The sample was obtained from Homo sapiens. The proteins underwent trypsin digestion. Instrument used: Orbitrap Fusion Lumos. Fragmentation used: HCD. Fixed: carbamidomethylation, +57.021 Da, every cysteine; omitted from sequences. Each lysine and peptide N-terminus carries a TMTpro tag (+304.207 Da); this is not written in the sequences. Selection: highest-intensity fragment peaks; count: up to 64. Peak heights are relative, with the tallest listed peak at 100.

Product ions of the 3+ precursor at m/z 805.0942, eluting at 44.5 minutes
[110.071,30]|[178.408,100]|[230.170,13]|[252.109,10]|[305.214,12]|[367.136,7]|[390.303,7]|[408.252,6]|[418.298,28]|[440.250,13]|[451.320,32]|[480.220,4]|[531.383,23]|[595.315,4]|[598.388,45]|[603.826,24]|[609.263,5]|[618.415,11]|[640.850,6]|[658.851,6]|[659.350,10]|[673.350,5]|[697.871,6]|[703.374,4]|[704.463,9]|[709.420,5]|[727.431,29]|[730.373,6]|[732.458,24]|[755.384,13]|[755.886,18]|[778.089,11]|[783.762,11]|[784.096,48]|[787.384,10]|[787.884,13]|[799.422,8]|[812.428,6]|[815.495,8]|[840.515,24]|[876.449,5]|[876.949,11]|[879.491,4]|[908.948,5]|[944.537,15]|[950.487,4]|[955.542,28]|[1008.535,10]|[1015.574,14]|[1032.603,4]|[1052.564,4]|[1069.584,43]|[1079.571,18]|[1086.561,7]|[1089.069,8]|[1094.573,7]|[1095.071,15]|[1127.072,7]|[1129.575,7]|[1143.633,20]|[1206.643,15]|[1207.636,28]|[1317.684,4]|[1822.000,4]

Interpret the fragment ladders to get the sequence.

The precursor has m/z 805.0942 and charge 3+, which gives a neutral mass of 2412.261 Da.

We read the y series from the C-terminus, starting from water plus a proton (19.018):
y1 451.320: +432.302 = K(+304.21)
y2 598.388: +147.068 = F
y3 727.431: +129.043 = E
y4 840.515: +113.084 = L/I
y5 955.542: +115.027 = D
y6 1069.584: +114.042 = N
y7 1206.643: +137.059 = H
Remainder from the last y ion to MH+: 1206.63 = a stretch of undetermined residues

b fragments, read from the N-terminus, starting with one proton (1.007):
b1 418.298: +417.291 = L/I with the terminal +304.21
b2 531.383: +113.085 = L/I
b3 618.415: +87.032 = S
b4 732.458: +114.043 = N
b5 879.491: +147.033 = M(+15.99)
b6 1008.535: +129.044 = E
b7 1079.571: +71.036 = A
b8 1207.636: +128.065 = Q

The peptide LLSNM[Oxidation]EAQHNDLEFK is the match, with a theoretical mass of 2412.260 Da. Caveat: nothing in these steps tells L from I.

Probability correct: 0.99
Annotation:
- y1, 451.32
- y2, 598.39
- y3, 727.43
- y4, 840.52
- y5, 955.54
- y6, 1069.58
- y7, 1206.64
- y7++, 603.83
- y9++, 703.37
- b1, 418.30
- b2, 531.38
- b3, 618.42
- b4, 732.46
- b5, 879.49
- b6, 1008.54
- b7, 1079.57
- b8, 1207.64
- b11++, 787.38
- y3-H2O, 709.42
- y6-NH3, 1052.56
- y7-NH3++, 595.32
- y8-NH3, 1317.68
- y8-H2O++, 658.85
- b5-CH4SO, 815.50
- b6-CH4SO, 944.54
- b7-CH4SO, 1015.57
- b8-CH4SO, 1143.63
- a1, 390.30
- a4, 704.46
- prec-CH4SO+++, 783.76
- prec-NH3+++, 799.42
- internal-HN, 252.11
- internal-HND, 367.14
- internal-HNDL, 480.22
- imm. H, 110.07
- intact tag, 305.21
- b11++ iso1, 787.88